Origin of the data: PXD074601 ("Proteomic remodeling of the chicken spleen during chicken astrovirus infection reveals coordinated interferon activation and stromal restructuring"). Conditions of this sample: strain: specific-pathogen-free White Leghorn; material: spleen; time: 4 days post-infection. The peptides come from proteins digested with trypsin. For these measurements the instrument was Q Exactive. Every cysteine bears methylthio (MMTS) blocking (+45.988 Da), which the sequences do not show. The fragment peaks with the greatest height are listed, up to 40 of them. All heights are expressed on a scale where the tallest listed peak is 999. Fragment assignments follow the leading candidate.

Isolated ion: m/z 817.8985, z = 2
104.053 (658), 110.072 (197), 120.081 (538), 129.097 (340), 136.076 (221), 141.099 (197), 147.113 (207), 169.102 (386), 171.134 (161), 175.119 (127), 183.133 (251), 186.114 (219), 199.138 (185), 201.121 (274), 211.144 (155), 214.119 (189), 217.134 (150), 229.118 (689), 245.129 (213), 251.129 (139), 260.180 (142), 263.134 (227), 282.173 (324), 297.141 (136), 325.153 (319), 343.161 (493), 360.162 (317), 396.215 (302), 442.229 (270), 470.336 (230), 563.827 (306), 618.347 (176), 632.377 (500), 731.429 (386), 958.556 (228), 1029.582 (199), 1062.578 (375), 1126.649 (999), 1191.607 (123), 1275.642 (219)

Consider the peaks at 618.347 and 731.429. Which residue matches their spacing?
The spacing comes out at 113.082. That corresponds to leucine or isoleucine (L/I), residue mass 113.084.

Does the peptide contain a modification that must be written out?
No, none to report.

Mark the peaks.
{"y1": 147.113, "y5": 618.347, "y6": 731.429, "y8": 958.556, "y10": 1126.649, "y10++": 563.827, "y11": 1275.642, "b2": 229.118, "b3": 360.162, "a2": 201.121, "imm(M)": 104.053}

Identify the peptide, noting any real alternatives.
IDMCPANILQETLK (confident, 99%)

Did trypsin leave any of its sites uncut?
Zero missed sites.